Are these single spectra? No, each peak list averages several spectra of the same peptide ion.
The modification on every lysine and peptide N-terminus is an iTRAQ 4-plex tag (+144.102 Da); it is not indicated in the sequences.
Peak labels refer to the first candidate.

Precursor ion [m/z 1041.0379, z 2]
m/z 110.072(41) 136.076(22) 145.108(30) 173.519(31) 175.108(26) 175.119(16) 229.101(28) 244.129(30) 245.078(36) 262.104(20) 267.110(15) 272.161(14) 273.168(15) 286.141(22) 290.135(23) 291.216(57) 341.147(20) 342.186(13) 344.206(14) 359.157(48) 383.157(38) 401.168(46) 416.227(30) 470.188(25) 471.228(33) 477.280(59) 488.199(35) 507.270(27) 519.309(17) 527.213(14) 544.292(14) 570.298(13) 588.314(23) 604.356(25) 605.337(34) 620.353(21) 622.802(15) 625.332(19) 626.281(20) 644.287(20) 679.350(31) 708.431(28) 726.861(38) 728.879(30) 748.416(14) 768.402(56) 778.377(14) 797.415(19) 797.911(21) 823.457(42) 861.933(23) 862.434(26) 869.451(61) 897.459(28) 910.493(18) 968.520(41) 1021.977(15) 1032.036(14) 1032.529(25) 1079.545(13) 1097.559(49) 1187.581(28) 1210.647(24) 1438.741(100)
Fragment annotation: [(175.119, "y1 +R"), (416.227, "y4 +PSG"), (273.168, "b1 +Q"), (344.206, "b2 +A"), (507.270, "b3 +Y"), (620.353, "b4 +L"), (748.416, "b5 +Q"), (1032.036, "precursor-H2O^2"), (1032.529, "precursor-NH3^2"), (110.072, "immonium H"), (136.076, "immonium Y"), (145.108, "tag ion")]
First choice: QAYLQFQTLYQHPSGR
Chance of being right: 0.90
Other contenders: none found
Theoretical neutral mass: 2080.0612 Da | Share of listed intensity explained: 15% | Bond coverage: 7 of 15

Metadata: Sample source (organism): Plasmodium falciparum. Ion dissociation was performed by HCD.